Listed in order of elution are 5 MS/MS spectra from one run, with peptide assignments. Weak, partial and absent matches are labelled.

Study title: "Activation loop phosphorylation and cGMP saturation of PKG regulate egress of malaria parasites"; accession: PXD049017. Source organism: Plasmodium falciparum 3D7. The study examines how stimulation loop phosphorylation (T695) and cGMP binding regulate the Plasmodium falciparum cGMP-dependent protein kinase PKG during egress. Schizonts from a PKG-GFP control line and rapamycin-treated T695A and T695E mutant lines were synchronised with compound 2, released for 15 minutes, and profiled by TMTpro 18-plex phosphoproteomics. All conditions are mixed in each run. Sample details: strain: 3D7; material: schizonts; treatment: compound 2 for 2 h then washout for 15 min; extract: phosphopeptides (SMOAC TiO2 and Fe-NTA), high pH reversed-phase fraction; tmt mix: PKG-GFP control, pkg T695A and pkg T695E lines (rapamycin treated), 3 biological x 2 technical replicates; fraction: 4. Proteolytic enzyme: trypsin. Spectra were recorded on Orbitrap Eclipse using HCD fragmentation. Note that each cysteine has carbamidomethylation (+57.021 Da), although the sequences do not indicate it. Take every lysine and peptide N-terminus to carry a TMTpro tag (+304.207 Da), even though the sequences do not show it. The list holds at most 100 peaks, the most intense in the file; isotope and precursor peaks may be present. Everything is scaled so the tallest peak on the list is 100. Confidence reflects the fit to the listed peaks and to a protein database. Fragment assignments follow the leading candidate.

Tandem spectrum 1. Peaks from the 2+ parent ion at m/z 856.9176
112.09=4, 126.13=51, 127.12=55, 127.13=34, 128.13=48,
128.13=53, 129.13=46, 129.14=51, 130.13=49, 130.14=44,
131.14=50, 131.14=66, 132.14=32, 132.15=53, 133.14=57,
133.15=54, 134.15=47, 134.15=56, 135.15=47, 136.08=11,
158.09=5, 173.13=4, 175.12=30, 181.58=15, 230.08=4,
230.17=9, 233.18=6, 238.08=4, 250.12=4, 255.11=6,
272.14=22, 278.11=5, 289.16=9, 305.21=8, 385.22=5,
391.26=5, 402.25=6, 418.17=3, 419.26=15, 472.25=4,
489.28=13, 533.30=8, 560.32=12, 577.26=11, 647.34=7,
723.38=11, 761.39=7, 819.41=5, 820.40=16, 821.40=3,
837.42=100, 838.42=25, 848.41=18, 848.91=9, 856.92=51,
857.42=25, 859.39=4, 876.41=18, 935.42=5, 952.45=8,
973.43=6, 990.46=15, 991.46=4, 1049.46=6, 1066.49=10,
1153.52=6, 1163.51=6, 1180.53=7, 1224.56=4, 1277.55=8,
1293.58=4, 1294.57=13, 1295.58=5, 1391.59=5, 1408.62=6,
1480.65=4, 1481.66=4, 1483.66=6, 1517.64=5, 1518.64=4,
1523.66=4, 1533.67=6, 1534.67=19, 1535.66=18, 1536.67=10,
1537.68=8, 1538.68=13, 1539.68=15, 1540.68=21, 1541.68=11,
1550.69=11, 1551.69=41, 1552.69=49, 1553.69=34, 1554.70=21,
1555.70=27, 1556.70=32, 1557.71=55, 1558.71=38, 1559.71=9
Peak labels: y1 +R (175.12), y2 +N (289.16), y3 +I (402.25), y4 +S (489.28), y5 +A (560.32), y6 +Y (723.38), y7 +N (837.42), y8 +D (952.45), y9 +N (1066.49), y10 +N (1180.53), y11 +N (1294.57), b1 +N (419.26), b2 +N (533.30), b3 +N (647.34), b4 +N (761.39), b5 +D (876.41), b6 +N (990.46), b7 +Y (1153.52), b8 +A (1224.56), y1-17 (158.09), y2-17 (272.14), y3-17 (385.22), y4-17 (472.25), y7-18 (819.41), y7-17 (820.40), y8-17 (935.42), y9-17 (1049.46), y10-17 (1163.51), y11-17 (1277.55), b5-17 (859.39), b6-17 (973.43), b9-18 (1293.58), a1 (391.26), precursor-17^2 (848.41), precursor^2 (856.92), internal-ND (230.08), internal-NY-28 (250.12), internal-NY (278.11), Imm-R-17 (112.09), Imm-Y (136.08), tag ion (305.21), reporter ion (126.13), reporter ion (127.12), reporter ion (127.13), reporter ion (128.13), reporter ion (128.13), reporter ion (129.13), reporter ion (129.14), reporter ion (130.13), reporter ion (130.14), reporter ion (131.14), reporter ion (131.14), reporter ion (132.14), reporter ion (132.15), reporter ion (133.14), reporter ion (133.15), reporter ion (134.15), reporter ion (134.15), reporter ion (135.15), y7-17 13C (821.40), y7 13C (838.42), precursor-17^2 13C (848.91), precursor^2 13C (857.42), b6 13C (991.46), y11 13C (1295.58)
First choice: NNNNDNYASINR
Chance of being right: 0.99
Matched intensity: 73% | Backbone bonds with an ion: 11 of 11 | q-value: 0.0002

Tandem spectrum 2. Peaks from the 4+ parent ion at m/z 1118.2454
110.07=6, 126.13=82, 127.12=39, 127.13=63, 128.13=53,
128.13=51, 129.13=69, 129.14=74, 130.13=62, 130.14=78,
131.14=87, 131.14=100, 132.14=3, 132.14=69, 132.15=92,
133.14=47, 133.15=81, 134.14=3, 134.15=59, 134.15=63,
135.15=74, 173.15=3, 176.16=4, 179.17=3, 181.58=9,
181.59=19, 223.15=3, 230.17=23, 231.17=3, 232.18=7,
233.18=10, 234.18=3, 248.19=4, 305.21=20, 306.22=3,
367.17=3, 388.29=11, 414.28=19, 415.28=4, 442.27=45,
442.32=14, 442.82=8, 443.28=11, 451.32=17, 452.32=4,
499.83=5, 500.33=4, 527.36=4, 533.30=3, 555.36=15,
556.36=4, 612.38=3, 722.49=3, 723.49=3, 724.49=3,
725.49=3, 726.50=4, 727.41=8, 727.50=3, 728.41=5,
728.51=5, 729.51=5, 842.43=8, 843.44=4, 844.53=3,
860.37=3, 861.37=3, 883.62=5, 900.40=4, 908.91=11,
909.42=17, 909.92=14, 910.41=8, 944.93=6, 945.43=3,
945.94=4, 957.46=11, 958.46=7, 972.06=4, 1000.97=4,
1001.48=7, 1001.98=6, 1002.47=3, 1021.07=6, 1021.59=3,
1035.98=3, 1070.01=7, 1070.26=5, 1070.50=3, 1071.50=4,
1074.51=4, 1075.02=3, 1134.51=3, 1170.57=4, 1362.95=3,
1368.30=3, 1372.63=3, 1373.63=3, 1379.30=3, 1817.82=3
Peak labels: y1 +K (451.32), y2 +K (883.62), y2^2 (442.32), y3^2 +D (499.83), b1 +H (442.27), b2 +I (555.36), b3 +G (612.38), b4 +D (727.41), b5 +D (842.43), b6 +D (957.46), b7 +N (1071.50), b8 +V (1170.57), b13^2 (908.91), b15^2 +AI (1000.97), b13-17^2 (900.40), a1 (414.28), a2 (527.36), Imm-H (110.07), tag ion (305.21), reporter ion (126.13), reporter ion (127.12), reporter ion (127.13), reporter ion (128.13), reporter ion (128.13), reporter ion (129.13), reporter ion (129.14), reporter ion (130.13), reporter ion (130.14), reporter ion (131.14), reporter ion (131.14), reporter ion (132.14), reporter ion (132.14), reporter ion (132.15), reporter ion (133.14), reporter ion (133.15), reporter ion (134.14), reporter ion (134.15), reporter ion (134.15), reporter ion (135.15), tag ion 13C (306.22), a1 13C (415.28), y2^2 13C (442.82), b1 13C (443.28), y1 13C (452.32), y3^2 13C (500.33), b2 13C (556.36), b4 13C (728.41), b5 13C (843.44), b13^2 13C (909.42), b13^2 13C2 (909.92), b13^2 13C3 (910.41), b6 13C (958.46), b15^2 13C (1001.48), b15^2 13C2 (1001.98), b15^2 13C3 (1002.47)
First choice: HIGDDDNVCRTNDAICS[Phospho]NES[Phospho]YNNNNDDKK
Chance of being right: 0.65
Next best: HIGDDDNVCRTNDAICS[Phospho]NESY[Phospho]NNNNDDKK (0.25); HIGDDDNVCRTNDAICSNES[Phospho]Y[Phospho]NNNNDDKK (0.05)
Species: Plasmodium falciparum

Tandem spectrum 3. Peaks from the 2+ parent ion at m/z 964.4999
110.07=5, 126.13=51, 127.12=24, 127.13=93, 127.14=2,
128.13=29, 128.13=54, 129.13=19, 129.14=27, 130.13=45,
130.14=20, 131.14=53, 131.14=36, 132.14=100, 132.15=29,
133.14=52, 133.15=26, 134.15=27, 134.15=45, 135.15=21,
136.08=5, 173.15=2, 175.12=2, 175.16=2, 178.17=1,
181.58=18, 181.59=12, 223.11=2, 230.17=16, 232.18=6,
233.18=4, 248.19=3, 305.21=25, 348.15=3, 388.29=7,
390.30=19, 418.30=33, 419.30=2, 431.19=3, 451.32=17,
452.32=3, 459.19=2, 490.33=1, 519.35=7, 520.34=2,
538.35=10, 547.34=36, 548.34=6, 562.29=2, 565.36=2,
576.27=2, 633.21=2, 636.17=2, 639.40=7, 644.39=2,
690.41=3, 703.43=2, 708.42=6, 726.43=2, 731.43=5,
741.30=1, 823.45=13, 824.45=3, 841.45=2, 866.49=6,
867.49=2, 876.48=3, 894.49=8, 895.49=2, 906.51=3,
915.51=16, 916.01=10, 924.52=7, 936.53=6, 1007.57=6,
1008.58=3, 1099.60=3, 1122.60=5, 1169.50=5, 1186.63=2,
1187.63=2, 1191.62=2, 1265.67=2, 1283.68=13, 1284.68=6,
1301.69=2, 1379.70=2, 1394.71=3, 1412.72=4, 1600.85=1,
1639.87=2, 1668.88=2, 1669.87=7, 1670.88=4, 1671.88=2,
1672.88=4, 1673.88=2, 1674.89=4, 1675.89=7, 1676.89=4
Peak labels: y1 +K (451.32), y2 +S (538.35), y3 +T (639.40), b1 +I (418.30), b2 +E (547.34), b3 +P (644.39), b4 +S (731.43), b5 +Y (894.49), b6 +I (1007.57), b7 +D (1122.60), y2-18 (520.34), y4-98 (708.42), y5-98 (823.45), y6-98 (936.53), y7-98 (1099.60), y8-98 (1186.63), y9-98 (1283.68), y10-98 (1412.72), b5-18 (876.48), b8-98 (1191.62), b10-98 (1379.70), a1 (390.30), a2 (519.35), a4 (703.43), a5 (866.49), precursor-98^2 (915.51), internal-PSY (348.15), internal-PSYID (576.27), Imm-Y (136.08), tag ion (305.21), reporter ion (126.13), reporter ion (127.12), reporter ion (127.13), reporter ion (127.14), reporter ion (128.13), reporter ion (128.13), reporter ion (129.13), reporter ion (129.14), reporter ion (130.13), reporter ion (130.14), reporter ion (131.14), reporter ion (131.14), reporter ion (132.14), reporter ion (132.15), reporter ion (133.14), reporter ion (133.15), reporter ion (134.15), reporter ion (134.15), reporter ion (135.15), b1 13C (419.30), y1 13C (452.32), b2 13C (548.34), y5-98 13C (824.45), a5 13C (867.49), b5 13C (895.49), precursor-98^2 13C (916.01), b6 13C (1008.58), y8-98 13C (1187.63), y9-98 13C (1284.68)
First choice: IEPSYIDS[Phospho]TSK
Chance of being right: 0.99
Matched intensity: 87% | Backbone bonds with an ion: 10 of 10 | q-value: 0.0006 | Species: Plasmodium falciparum

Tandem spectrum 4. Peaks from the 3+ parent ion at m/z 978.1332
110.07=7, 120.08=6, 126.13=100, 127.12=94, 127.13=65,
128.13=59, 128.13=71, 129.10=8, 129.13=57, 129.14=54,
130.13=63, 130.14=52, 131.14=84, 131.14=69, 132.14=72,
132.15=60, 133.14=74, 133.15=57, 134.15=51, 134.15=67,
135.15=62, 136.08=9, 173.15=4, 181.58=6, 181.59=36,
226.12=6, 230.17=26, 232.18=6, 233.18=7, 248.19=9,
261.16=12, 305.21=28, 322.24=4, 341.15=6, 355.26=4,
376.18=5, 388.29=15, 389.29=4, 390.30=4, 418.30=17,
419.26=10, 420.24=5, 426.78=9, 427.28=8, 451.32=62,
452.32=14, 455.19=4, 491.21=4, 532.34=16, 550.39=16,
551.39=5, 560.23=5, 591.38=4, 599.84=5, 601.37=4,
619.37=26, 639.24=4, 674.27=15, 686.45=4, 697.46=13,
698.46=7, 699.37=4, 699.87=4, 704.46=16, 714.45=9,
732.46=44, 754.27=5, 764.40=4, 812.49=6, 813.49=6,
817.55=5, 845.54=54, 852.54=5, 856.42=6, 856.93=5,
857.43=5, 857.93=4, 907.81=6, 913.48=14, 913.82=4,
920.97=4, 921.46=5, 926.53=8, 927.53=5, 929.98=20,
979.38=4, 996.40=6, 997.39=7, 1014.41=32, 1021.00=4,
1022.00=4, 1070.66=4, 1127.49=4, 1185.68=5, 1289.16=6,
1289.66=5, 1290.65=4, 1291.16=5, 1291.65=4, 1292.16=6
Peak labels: y1 +K (451.32), y2 +V (550.39), y3 +F (697.46), y4 +D (812.49), y5 +N (926.53), b2 +KD (852.54), b2^2 (426.78), b5-98^2 (599.84), Imm-F (120.08), Imm-Y (136.08), tag ion (305.21), reporter ion (126.13), reporter ion (127.12), reporter ion (127.13), reporter ion (128.13), reporter ion (128.13), reporter ion (129.13), reporter ion (129.14), reporter ion (130.13), reporter ion (130.14), reporter ion (131.14), reporter ion (131.14), reporter ion (132.14), reporter ion (132.15), reporter ion (133.14), reporter ion (133.15), reporter ion (134.15), reporter ion (134.15), reporter ion (135.15), b2^2 13C (427.28), y1 13C (452.32), y2 13C (551.39), y3 13C (698.46), y4 13C (813.49), y5 13C (927.53)
First choice: KDYS[Phospho]NES[Phospho]EGEVNDFVK
Chance of being right: 0.99
Matched intensity: 70% | Backbone bonds with an ion: 6 of 15 | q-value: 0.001 | Species: Plasmodium falciparum

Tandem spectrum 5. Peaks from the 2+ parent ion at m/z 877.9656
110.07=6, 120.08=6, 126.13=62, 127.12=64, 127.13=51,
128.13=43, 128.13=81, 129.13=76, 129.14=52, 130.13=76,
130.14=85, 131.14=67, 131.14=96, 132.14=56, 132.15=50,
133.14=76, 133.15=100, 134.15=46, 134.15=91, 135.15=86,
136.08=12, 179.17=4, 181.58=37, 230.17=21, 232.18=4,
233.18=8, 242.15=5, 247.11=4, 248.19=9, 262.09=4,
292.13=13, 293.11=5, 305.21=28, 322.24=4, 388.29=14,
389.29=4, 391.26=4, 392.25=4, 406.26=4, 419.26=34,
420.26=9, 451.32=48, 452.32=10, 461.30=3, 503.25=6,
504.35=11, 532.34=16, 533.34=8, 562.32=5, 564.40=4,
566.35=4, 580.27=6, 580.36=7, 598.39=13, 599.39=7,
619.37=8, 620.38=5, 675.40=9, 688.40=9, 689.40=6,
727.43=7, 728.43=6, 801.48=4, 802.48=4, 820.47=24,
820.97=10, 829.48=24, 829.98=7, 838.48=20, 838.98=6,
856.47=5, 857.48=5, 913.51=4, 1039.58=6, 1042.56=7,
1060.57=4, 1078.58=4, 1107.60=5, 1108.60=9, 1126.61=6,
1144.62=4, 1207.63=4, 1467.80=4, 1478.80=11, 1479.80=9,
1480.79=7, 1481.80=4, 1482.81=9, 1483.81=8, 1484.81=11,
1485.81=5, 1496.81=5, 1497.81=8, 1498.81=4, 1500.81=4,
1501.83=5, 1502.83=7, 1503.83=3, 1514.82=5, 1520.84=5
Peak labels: y1 +K (451.32), y2 +F (598.39), y3 +E (727.43), y4 +E (856.47), b1 +N (419.26), b2 +L (532.34), b3 +S (619.37), b4-98 (688.40), b5-98 (801.48), a1 (391.26), a2 (504.35), Imm-F (120.08), tag ion (305.21), reporter ion (126.13), reporter ion (127.12), reporter ion (127.13), reporter ion (128.13), reporter ion (128.13), reporter ion (129.13), reporter ion (129.14), reporter ion (130.13), reporter ion (130.14), reporter ion (131.14), reporter ion (131.14), reporter ion (132.14), reporter ion (132.15), reporter ion (133.14), reporter ion (133.15), reporter ion (134.15), reporter ion (134.15), reporter ion (135.15), b1 13C (420.26), y1 13C (452.32), b2 13C (533.34), y2 13C (599.39), b3 13C (620.38), b4-98 13C (689.40), y3 13C (728.43), b5-98 13C (802.48), y4 13C (857.48)
First choice: NLSS[Phospho]LEEFK
Chance of being right: 0.98
Matched intensity: 77% | Backbone bonds with an ion: 7 of 8 | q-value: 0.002